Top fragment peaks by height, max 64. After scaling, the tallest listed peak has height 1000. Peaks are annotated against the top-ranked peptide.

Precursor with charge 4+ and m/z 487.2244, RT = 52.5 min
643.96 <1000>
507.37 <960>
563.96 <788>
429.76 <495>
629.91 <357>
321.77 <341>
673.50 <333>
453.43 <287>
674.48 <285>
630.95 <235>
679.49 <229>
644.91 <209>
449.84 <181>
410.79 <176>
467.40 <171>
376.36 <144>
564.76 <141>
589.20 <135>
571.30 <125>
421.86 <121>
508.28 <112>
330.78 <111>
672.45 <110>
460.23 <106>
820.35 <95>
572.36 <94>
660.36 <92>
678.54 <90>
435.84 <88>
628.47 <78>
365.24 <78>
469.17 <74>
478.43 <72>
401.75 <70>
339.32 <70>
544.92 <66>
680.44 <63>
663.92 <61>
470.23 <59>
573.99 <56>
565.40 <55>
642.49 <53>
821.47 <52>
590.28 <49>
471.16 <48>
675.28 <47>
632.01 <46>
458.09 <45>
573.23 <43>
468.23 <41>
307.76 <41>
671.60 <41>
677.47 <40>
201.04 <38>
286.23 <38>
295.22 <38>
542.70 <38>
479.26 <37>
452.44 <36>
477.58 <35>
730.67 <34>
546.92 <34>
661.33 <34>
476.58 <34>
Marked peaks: 643.96 y10^2+, 507.37 y8^2+, 563.96 y9^2+, 429.76 y10^3+, 453.43 y11^3+, 679.49 y11^2+, 449.84 y7^2+, 410.79 b8^2+, 467.40 b9^2+, 376.36 y6^2+ or y9^3+, 589.20 b6, 571.30 b6-H2O, 330.78 b7^2+, 460.23 a5, 820.35 b8, 660.36 b7, 678.54 b12^2+, 365.24 y3-H2O, 821.47 b8 iso1, 590.28 b6 iso1, 661.33 b7 iso1
Best candidate: PFSGVTAC(cam)LDFC(cam)AHAHR
Confidence: very likely, 90%
Also possible: -
Modifications: carbamidomethylation on C8 and carbamidomethylation on C12; Elemental formula: C84H124N26O24S2; Theoretical neutral mass: 1944.8723 Da; Precursor error: -2.0 ppm; Share of listed intensity explained: 58%; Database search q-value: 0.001; From protein: Methylcytosine dioxygenase TET2 (TET2, Q6N021); Residues: 1367-1383; Observed mass: 1944.868 Da; Order not shown by the fragments: P1-T6, F11-C12, A13-R17

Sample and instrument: The sample comes from Homo sapiens. Proteolysis: trypsin. MS instrument: LTQ Orbitrap Elite | fragmentation: CID. Low-resolution MS/MS; allow 0.5 m/z on fragment masses.